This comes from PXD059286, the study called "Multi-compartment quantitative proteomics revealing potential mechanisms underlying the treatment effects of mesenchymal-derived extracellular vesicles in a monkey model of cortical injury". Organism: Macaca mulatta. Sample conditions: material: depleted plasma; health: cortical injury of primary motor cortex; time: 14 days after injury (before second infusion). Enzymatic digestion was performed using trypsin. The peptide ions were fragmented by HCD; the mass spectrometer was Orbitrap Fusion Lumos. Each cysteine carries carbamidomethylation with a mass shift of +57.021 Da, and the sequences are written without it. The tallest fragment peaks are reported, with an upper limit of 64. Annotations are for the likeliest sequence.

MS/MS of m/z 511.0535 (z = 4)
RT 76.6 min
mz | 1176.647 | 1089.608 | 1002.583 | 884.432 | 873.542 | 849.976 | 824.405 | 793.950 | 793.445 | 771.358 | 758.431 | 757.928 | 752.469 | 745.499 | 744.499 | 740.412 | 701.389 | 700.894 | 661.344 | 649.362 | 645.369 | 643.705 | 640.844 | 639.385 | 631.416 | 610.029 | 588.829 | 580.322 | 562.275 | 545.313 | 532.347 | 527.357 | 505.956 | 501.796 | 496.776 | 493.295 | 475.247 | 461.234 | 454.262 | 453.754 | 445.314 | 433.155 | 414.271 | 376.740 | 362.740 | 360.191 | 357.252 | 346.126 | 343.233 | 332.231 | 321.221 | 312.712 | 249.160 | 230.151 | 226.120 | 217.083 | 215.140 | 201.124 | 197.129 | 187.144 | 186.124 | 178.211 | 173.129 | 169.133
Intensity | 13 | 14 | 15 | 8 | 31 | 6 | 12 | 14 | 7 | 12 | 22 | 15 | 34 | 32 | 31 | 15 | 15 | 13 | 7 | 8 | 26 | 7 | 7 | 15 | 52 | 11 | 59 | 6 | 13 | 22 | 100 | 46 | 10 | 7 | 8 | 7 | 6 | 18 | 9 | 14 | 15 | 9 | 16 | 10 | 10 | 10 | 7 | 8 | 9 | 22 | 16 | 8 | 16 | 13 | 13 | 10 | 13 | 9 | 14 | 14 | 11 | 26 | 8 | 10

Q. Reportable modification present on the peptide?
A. None to report.

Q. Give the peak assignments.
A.
173.129	LS-CO internal
186.124	GK internal
187.144	a2
197.129	b2-H2O
201.124	LS internal
215.140	b2
217.083	SE internal
226.120	PQ internal
230.151	TK internal
312.712	b6^2
332.231	y3
343.233	b3
346.126	SEE internal
376.740	b7^2
414.271	TKIA internal
433.155	SSEE internal
445.314	y4
501.796	y9^2
527.357	b5
532.347	y5
545.313	y10^2
588.829	y11^2
631.416	y6
640.844	b12-NH3^2
645.369	y12^2
700.894	y13-NH3^2
701.389	y13-NH3^2 isotope
744.499	y7
752.469	b7
757.928	y14^2
758.431	y14^2 isotope
793.445	y15^2
793.950	y15^2 isotope
873.542	y8
1002.583	y9
1089.608	y10
1176.647	y11

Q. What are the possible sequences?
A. LTKIAPQLSSEELVSLGKK 0.99

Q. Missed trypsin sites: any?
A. missed=2; after K3 and K18.